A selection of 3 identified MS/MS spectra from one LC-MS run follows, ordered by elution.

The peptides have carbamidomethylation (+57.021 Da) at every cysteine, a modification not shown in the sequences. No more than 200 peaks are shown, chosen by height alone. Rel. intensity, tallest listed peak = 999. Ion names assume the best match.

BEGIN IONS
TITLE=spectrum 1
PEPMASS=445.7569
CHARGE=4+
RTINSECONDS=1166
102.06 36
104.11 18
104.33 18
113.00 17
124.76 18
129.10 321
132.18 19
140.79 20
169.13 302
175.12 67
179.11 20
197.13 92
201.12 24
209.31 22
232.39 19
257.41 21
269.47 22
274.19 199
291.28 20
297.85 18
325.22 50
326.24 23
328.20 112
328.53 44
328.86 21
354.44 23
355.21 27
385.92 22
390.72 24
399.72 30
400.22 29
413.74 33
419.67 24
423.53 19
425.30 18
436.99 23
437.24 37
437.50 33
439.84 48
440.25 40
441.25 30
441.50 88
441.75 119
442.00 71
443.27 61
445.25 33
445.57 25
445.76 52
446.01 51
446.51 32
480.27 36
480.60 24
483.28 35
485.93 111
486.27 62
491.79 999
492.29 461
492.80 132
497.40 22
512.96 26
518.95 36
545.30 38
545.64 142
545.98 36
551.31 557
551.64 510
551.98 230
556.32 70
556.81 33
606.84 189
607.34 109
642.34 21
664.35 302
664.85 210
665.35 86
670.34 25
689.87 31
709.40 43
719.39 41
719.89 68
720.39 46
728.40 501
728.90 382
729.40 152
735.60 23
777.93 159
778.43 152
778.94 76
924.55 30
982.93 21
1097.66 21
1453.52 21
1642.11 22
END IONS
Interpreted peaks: 175.12 y(1), 274.19 y(2), 443.27 y(7)++, 491.79 y(8)++, 328.20 y(8)+++, 556.32 y(9)++, 606.84 y(10)++, 664.35 y(11)++, 728.40 y(12)++, 485.93 y(12)+++, 777.93 y(13)++, 518.95 y(13)+++, 551.31 y(14)+++, 325.22 b(3), 399.72 b(7)++, 483.28 y(8)-NH3++, 719.39 y(12)-H2O++, 390.72 b(7)-H2O++, 441.50 p-NH3++++, 445.76 p++++, 169.13 int PV-CO, 197.13 int PV, 355.21 int PTR, 440.25 int PVKD, 670.34 int PVKDTE, 709.40 int PTRPKE, 102.06 immonium E, 328.53 y(8)+++ M+1, 328.86 y(8)+++ M+2, 400.22 b(7)++ M+1, 441.75 p-NH3++++ M+1, 442.00 p-NH3++++ M+2, 446.01 p++++ M+1, 486.27 y(12)+++ M+1, 492.29 y(8)++ M+1, 492.80 y(8)++ M+2, 551.64 y(14)+++ M+1, 551.98 y(14)+++ M+2, 556.81 y(9)++ M+1, 607.34 y(10)++ M+1, 664.85 y(11)++ M+1, 665.35 y(11)++ M+2, 719.89 y(12)-H2O++ M+1, 720.39 y(12)-H2O++ M+2, 728.90 y(12)++ M+1, 729.40 y(12)++ M+2, 778.43 y(13)++ M+1, 778.94 y(13)++ M+2
Plausible peptides:
- KPVKDTEPTRPKEVR (99%)

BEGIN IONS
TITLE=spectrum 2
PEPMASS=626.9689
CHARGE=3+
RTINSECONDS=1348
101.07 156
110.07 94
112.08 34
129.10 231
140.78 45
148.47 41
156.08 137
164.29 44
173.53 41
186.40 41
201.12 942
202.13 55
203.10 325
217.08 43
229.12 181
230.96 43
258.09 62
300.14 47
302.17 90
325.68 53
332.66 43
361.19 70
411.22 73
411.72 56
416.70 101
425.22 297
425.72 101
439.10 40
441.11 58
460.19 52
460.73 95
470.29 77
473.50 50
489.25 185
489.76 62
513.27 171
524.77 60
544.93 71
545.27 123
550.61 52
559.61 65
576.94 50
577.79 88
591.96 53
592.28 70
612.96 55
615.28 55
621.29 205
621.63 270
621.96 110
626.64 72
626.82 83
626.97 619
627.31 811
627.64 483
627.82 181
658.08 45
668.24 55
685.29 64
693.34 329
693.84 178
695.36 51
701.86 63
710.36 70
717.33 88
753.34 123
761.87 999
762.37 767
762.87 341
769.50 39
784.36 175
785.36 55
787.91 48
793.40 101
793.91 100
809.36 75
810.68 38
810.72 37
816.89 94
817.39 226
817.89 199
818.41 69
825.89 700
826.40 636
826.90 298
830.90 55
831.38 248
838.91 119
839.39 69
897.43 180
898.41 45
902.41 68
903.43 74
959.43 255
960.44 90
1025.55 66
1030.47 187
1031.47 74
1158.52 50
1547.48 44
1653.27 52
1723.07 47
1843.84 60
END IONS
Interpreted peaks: 203.10 y(2), 460.19 y(4), 717.33 y(6), 831.38 y(7), 902.41 y(8), 959.43 y(9), 1030.47 y(10), 1158.52 y(11), 615.28 y(12)++, 693.34 y(13)++, 761.87 y(14)++, 825.89 y(15)++, 229.12 b(2), 325.68 b(5)++, 361.19 b(6)++, 425.22 b(7)++, 460.73 b(8)++, 489.25 b(9)++, 524.77 b(10)++, 710.36 b(13)++, 838.91 b(15)++, 816.89 y(15)-H2O++, 817.39 y(15)-NH3++, 416.70 b(7)-NH3++, 701.86 b(13)-NH3++, 201.12 a(2), 621.29 p-NH3+++, 626.97 p+++, 258.09 int PC, 101.07 immonium Q, 110.07 immonium H, 202.13 a(2) M+1, 425.72 b(7)++ M+1, 621.63 p-NH3+++ M+1, 627.31 p+++ M+1, 627.64 p+++ M+2, 693.84 y(13)++ M+1, 762.37 y(14)++ M+1, 762.87 y(14)++ M+2, 817.89 y(15)-NH3++ M+1, 826.40 y(15)++ M+1, 826.90 y(15)++ M+2, 960.44 y(9) M+1, 1031.47 y(10) M+1
Plausible peptides:
- DLQHRAQAGANTRPCPS (99%)

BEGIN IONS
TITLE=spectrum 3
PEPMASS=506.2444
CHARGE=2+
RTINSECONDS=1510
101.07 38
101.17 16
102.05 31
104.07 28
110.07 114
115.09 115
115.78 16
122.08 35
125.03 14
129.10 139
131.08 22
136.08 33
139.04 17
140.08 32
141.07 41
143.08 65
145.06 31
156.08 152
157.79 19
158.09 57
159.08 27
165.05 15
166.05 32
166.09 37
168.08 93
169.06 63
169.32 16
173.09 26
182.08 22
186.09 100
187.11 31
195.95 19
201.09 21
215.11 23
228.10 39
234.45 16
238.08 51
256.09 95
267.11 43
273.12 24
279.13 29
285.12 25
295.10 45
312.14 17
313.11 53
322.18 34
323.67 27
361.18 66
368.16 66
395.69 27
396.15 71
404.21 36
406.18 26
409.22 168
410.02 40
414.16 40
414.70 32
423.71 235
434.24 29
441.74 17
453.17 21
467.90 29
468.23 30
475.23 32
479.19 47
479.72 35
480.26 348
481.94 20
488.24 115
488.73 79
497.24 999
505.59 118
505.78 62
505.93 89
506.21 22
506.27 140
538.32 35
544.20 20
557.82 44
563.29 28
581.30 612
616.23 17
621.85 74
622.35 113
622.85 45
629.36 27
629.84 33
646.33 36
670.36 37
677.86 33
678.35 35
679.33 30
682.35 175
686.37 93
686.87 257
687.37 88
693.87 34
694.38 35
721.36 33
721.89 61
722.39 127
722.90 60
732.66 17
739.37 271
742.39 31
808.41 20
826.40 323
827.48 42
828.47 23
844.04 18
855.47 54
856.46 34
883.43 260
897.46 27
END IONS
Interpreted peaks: 166.09 y(1), 322.18 y(2), 409.22 y(3), 480.26 y(4), 581.30 y(5), 682.35 y(6), 739.37 y(7), 826.40 y(8), 883.43 y(9), 186.09 b(2), 273.12 b(3), 423.71 b(9)++, 563.29 y(5)-H2O, 721.36 y(7)-H2O, 361.18 y(7)-H2O++, 168.08 b(2)-H2O, 169.06 b(2)-NH3, 256.09 b(3)-NH3, 313.11 b(4)-NH3, 414.16 b(5)-NH3, 414.70 b(9)-H2O++, 101.07 a(1), 158.09 a(2), 497.24 p-H2O++, 131.08 int GT-CO, 141.07 int GT-H2O, 145.06 int GS, 159.08 int GT, 173.09 int TA
Plausible peptides:
- QGSGTTASRF (99%)

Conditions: The sample was sourced from Homo sapiens. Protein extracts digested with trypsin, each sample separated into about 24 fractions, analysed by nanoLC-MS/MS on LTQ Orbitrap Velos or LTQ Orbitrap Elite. Precursors were fragmented using HCD.